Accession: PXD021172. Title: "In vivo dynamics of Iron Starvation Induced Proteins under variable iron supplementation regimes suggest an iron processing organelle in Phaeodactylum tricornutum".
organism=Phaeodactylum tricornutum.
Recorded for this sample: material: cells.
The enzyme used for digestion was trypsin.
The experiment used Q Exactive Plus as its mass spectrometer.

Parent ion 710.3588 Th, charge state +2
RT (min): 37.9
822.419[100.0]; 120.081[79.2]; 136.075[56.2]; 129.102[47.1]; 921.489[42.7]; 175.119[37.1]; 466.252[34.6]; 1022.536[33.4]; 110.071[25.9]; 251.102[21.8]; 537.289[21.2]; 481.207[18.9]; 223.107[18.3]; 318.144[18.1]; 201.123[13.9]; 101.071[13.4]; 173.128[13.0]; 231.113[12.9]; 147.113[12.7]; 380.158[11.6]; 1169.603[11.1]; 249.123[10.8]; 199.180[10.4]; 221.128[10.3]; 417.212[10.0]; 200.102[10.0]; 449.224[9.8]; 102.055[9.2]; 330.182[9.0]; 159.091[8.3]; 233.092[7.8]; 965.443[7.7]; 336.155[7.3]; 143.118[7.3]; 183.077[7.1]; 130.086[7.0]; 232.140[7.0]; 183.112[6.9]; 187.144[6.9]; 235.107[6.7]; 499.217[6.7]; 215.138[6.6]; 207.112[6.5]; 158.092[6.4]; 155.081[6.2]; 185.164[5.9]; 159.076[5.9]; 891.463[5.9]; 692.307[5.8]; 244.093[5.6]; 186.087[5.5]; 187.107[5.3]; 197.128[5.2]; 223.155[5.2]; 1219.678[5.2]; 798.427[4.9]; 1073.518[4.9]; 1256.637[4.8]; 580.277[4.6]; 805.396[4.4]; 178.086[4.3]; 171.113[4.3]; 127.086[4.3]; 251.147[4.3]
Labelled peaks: y1 175.119, y4 466.252, y5 537.289, y7 822.419, y8 921.489, y9 1022.536, y10 1169.603, y11 1256.637, b2 251.102, b4 499.217, y1-NH3 158.092, y4-NH3 449.224, y6-NH3 692.307, y7-NH3 805.396, b2-H2O 233.092, b3-H2O 380.158, b4-H2O 481.207, b5-H2O 580.277, a2 223.107, int PG-CO 127.086, int PG 155.081, int TV-CO 173.128, int TV-H2O 183.112, int TV 201.123, int SF-CO 207.112, int FT-CO 221.128, int FT-H2O 231.113, int SF 235.107, int D(cam)A 244.093, int FT 249.123, int SFT-H2O 318.144, int SFT 336.155, imm. H 110.071, imm. F 120.081, imm. Y 136.075
Possible sequences:
1. YSFTVID(cam)APGHR [toss-up]
Precursor neutral mass: 1418.703 Da